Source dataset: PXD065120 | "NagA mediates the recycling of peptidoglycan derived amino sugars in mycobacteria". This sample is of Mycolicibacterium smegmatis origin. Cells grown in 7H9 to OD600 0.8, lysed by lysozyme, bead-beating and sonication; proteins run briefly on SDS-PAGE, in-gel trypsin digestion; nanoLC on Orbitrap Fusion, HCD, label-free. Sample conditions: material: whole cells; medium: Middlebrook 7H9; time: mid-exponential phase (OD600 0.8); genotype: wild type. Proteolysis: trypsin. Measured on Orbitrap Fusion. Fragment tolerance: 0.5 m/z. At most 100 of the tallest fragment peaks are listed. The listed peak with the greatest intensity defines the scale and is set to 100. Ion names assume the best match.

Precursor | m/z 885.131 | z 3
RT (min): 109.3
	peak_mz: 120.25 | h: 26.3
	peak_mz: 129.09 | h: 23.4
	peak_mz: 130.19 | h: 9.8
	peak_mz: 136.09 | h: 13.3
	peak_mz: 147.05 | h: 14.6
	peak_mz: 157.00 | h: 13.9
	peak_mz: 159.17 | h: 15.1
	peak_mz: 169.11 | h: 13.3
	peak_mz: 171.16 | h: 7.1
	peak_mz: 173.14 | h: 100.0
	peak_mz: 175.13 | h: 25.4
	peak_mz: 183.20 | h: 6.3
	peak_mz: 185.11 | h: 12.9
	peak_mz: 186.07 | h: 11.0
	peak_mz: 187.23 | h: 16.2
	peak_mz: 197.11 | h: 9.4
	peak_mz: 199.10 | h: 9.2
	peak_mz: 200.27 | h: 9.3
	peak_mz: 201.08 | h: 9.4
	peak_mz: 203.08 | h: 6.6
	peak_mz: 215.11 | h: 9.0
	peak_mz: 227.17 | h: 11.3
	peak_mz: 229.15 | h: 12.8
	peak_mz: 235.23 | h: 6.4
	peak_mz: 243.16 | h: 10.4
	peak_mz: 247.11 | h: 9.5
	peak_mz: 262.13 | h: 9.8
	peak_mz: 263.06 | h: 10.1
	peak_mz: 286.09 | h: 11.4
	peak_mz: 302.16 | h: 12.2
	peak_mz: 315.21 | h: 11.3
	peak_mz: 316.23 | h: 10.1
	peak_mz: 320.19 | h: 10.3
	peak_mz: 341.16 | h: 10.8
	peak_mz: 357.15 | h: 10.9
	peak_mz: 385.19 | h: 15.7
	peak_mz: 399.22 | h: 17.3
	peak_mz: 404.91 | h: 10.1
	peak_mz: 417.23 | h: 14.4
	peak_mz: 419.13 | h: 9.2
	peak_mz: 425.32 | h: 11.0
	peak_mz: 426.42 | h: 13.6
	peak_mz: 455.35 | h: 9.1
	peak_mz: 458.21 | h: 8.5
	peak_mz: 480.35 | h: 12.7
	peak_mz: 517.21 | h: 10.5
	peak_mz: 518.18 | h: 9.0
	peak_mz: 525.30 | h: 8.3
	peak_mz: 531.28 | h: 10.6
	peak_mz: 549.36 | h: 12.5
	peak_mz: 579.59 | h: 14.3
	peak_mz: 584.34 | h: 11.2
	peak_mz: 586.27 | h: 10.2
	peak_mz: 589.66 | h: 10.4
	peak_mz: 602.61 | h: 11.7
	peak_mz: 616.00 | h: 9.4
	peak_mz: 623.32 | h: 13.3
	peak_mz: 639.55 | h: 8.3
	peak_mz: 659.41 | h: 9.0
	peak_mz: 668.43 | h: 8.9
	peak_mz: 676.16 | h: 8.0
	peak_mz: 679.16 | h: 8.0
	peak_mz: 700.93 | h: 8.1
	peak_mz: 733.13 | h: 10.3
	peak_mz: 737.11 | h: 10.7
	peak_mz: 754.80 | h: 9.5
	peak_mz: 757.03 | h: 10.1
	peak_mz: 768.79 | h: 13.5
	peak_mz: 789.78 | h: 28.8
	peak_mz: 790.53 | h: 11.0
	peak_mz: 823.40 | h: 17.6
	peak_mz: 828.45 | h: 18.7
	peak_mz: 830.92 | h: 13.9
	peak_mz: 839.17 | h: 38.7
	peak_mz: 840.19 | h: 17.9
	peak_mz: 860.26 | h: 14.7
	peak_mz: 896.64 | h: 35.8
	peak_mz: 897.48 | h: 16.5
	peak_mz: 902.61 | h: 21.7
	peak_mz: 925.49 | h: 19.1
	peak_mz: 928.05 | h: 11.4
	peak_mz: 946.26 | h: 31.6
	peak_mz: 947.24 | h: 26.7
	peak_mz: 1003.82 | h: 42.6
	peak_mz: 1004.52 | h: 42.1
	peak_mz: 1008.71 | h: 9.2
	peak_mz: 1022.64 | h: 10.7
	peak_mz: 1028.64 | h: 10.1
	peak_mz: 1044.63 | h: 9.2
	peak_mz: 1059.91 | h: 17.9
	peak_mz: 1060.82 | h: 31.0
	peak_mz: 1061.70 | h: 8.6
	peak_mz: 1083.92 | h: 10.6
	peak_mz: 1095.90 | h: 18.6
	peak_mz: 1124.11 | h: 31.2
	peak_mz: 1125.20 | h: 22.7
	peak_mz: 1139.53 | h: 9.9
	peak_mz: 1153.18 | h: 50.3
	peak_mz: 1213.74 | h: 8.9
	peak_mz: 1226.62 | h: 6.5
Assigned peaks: 175.13 [y1 +R], 733.13 [y12^2], 789.78 [y13^2 +I], 839.17 [y14^2 +V], 896.64 [y15^2 +D], 946.26 [y16^2 +V], 1003.82 [y17^2 +D], 1095.90 [y19^2 +AL], 1124.11 [y20^2 +G], 1226.62 [y22^2 +FG], 203.08 [b2 +SD], 185.11 [b2-18], 517.21 [b6-18], 120.25 [Imm-F]
Possible peptides:
1. SDFGGALDVDVIFSPFFNALPIRR: 0.99
Bond coverage: 10 of 23
Precursor neutral mass: 2652.371 Da